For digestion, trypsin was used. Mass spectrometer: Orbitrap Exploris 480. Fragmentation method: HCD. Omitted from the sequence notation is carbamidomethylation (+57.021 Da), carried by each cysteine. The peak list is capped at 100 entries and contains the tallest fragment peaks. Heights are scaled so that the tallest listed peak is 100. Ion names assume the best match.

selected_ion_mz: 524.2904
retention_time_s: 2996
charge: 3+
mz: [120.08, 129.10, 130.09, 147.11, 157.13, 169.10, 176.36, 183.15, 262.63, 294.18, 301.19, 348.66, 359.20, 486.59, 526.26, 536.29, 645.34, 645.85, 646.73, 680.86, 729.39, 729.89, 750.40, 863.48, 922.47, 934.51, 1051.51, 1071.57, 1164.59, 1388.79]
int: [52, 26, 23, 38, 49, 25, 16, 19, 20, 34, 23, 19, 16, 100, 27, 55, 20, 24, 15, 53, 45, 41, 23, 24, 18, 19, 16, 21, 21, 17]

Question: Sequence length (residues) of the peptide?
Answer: Its length is 14 residues.

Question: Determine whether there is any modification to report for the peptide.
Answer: None.

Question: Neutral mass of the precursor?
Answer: Multiplying (m/z − 1.00728) by 3 gives a neutral mass of 1569.849 Da.

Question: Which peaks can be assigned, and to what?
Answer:
120.08	imm F
129.10	y(1)-H2O
130.09	y(1)-NH3
147.11	y(1)
169.10	int. PA
183.15	a(2)
294.18	y(2)
486.59	y(13)+++
536.29	y(9)++
645.34	y(11)++
645.85	y(11)++ iso1
680.86	y(12)++
729.39	y(13)++
922.47	b(9)
934.51	y(8)
1071.57	y(9)
1164.59	b(11)

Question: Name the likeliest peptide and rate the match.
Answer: LPAAFHGDLIELFK
Reliability: 99%
Other candidates: n/a